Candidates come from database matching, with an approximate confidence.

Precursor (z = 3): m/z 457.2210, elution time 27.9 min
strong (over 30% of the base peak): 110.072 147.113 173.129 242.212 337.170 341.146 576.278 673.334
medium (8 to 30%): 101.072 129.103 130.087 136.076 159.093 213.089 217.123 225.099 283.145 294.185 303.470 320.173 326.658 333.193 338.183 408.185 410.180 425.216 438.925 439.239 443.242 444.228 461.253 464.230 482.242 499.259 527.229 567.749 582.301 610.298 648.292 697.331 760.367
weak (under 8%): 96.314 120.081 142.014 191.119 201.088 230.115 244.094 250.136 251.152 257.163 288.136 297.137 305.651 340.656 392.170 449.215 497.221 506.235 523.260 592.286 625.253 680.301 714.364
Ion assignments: 147.113 is y1, 333.193 is y2, 461.253 is y3, 576.278 is y4, 673.334 is y5, 337.170 is y5 2+, 760.367 is y6, 338.183 is b3, 425.216 is b4, 482.242 is b5, 610.298 is b6, 305.651 is b6 2+, 697.331 is b7, 129.103 is y1-H2O, 130.087 is y1-NH3, 443.242 is y3-H2O, 444.228 is y3-NH3, 320.173 is b3-H2O, 464.230 is b5-H2O, 592.286 is b6-H2O, 297.137 is b6-NH3 2+, 680.301 is b7-NH3, 340.656 is b7-NH3 2+, 173.129 is a2, 582.301 is a6, 213.089 is int PD, 225.099 is int HS, 244.094 is int DQ, 251.152 is int IH, 341.146 is int PDQ, 410.180 is int HSGQ, 527.229 is int PDQW, 101.072 is immonium Q, 110.072 is immonium H, 159.093 is immonium W
Peptide: SIHSGQSPDQWK (almost certain, 99%)
Elemental formula: C59H88N18O20
Precursor error: -0.8 ppm
Share of listed intensity explained: 71%
Bonds covered: 9 of 11
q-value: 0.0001
Source protein: cystathionine gamma-lyase (Cth, O97121)
Neutral mass: 1368.641 Da
Residues whose order the peaks leave open: S1-H3

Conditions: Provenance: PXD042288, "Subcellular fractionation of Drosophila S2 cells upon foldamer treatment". In terms of species, the sample is from Drosophila melanogaster. The enzyme used for digestion was trypsin. Instrument used: Q Exactive HF. Fragmentation used: HCD.